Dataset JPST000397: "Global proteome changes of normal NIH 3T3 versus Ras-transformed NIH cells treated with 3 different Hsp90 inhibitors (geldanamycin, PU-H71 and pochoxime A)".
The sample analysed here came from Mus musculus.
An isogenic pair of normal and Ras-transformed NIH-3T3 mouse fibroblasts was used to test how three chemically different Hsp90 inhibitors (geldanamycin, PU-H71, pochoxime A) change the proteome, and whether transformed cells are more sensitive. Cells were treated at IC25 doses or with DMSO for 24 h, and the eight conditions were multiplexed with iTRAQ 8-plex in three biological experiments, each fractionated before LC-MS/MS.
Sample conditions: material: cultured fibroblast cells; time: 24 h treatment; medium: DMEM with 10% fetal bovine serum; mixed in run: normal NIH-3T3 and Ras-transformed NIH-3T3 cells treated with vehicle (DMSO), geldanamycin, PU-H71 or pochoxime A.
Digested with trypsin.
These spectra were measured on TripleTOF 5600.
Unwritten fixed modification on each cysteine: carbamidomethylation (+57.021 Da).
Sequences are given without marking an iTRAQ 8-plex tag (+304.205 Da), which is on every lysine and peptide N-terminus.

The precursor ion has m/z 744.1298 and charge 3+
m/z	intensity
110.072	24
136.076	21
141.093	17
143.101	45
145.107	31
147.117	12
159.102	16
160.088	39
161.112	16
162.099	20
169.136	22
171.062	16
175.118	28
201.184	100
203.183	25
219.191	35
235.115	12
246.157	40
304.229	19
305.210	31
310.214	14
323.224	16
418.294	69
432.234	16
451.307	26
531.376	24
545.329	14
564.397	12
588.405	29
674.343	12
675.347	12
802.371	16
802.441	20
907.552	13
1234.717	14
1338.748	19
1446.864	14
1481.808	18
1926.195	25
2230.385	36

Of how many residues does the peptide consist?
15 residues.

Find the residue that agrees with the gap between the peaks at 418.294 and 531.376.
The spacing of 113.082 matches leucine or isoleucine (L/I), whose residue mass is 113.084.

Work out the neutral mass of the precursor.
2229.368 Da, where the mass equals 3 times (m/z − 1.00728).

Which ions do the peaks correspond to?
[(175.118, "y1"), (246.157, "y2"), (305.210, "intact tag"), (310.214, "internal-PVL"), (418.294, "b1"), (531.376, "b2"), (588.405, "b3"), (674.343, "y6"), (1234.717, "y8"), (1446.864, "y10"), (2230.385, "precursor")]

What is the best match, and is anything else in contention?
LLGPVLVKQELGEAR, confident

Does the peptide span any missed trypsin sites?
n = 1; after K8.